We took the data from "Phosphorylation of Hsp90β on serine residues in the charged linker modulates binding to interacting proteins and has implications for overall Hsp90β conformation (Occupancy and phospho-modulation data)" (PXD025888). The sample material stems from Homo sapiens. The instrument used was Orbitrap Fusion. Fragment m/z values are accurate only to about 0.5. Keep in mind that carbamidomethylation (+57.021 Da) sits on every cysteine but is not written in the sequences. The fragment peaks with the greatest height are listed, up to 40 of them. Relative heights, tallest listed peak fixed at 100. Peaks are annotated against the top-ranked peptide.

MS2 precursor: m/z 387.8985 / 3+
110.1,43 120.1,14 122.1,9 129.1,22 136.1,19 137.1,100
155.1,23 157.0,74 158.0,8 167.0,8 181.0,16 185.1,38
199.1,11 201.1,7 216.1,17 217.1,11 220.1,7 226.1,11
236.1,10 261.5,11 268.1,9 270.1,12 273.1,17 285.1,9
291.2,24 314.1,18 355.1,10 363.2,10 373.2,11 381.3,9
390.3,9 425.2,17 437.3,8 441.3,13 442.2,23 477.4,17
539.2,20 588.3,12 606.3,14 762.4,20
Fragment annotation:
ion	m/z
y1+ +K(+8)	155.1
y2+ +K(+8)	291.2
y3+ +V	390.3
y4+ +S	477.4
y5+ +E	606.3
y6+++ +V	236.1
y7+ +G	762.4
b2+ +AL	185.1
b4++ +SQ	201.1
y1-H2O+	137.1
b5-H2O++	220.1
a2+	157.0
Peptide matches:
  ALSQGVESVK(+8)K(+8) [99%]
Modifications: a heavy SILAC label on K10 and a heavy SILAC label on K11 | Monoisotopic mass: 1160.6736 Da | Error: +0.1 ppm | Matched intensity: 46% | Bonds covered: 8 of 10 | Protein match: Mitochondrial import inner membrane translocase subunit TIM44 (TIMM44, O43615) | Protein positions: 178-188 | Measured neutral mass: 1160.674 Da